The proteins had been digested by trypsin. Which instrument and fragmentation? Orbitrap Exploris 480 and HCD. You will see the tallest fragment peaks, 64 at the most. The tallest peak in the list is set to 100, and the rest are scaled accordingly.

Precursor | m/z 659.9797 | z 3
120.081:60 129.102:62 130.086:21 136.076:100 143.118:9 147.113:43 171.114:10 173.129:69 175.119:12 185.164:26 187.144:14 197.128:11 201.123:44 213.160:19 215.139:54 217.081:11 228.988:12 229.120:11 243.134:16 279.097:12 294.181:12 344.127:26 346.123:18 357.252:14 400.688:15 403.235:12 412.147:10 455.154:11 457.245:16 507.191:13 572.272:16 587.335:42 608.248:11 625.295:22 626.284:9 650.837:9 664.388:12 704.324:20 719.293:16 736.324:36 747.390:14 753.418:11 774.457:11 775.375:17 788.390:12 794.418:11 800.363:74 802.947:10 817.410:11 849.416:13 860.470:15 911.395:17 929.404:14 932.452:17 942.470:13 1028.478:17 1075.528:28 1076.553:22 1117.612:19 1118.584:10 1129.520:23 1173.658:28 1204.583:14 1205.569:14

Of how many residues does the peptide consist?
It has 16 residues.

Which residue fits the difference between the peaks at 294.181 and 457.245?
Observed difference: 163.064. Matching residue: tyrosine (Y). Residue mass: 163.063.

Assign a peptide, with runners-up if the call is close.
KYDSNQITVEPMDYFK
Probability: 99%

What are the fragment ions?
147.113 [y1]; 294.181 [y2]; 457.245 [y3]; 572.272 [y4]; 800.363 [y6]; 400.688 [y6^2+]; 929.404 [y7]; 1028.478 [y8]; 1129.520 [y9]; 736.324 [b6]; 849.416 [b7]; 129.102 [y1-H2O]; 130.086 [y1-NH3]; 911.395 [y7-H2O]; 719.293 [b6-NH3]; 932.452 [b8-H2O]; 344.127 [internal-PMD]; 507.191 [internal-PMDY]; 120.081 [Imm-F]; 136.076 [Imm-Y]